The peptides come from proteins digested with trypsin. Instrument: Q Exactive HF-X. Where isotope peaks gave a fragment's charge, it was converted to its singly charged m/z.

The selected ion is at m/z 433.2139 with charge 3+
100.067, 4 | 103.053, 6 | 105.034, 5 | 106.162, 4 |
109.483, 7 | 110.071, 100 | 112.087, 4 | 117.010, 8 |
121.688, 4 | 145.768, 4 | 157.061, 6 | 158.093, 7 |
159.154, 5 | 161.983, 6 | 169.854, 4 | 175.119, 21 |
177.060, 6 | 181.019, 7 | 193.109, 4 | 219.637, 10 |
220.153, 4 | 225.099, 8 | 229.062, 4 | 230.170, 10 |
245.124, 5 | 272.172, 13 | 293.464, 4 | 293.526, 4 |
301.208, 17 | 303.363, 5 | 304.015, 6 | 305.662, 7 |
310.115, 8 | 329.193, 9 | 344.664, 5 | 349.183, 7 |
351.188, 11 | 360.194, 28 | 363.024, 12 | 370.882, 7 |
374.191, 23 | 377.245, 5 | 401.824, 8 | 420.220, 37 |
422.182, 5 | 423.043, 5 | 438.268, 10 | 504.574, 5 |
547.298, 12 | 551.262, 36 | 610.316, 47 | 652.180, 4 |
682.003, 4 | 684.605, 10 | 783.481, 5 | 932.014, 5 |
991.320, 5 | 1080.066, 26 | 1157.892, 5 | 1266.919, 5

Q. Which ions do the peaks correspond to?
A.
175.119 → y1 +R
349.183 → y3 +SS
420.220 → y4 +A
551.262 → y5 +M
344.664 → y6(2+) +H
301.208 → b1 +[+229.1629]-A
438.268 → b2 +H
219.637 → b2(2+)
610.316 → b4 +GD
305.662 → b4(2+)
374.191 → b5(2+) +H
158.093 → y1-NH3
245.124 → y2-NH3
310.115 → int. HGD
110.071 → imm. H
112.087 → imm. R-NH3
230.170 → tag ion

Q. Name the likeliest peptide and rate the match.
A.
#1 [+229.1629]-AHGDHMASSR	confident

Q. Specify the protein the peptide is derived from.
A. Probable ATP-dependent RNA helicase DDX20 (DDX20, Q9UHI6), residues 488 to 497.

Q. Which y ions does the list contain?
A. y1, y3, y4, y5 and y6.

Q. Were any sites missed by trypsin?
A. Zero missed sites.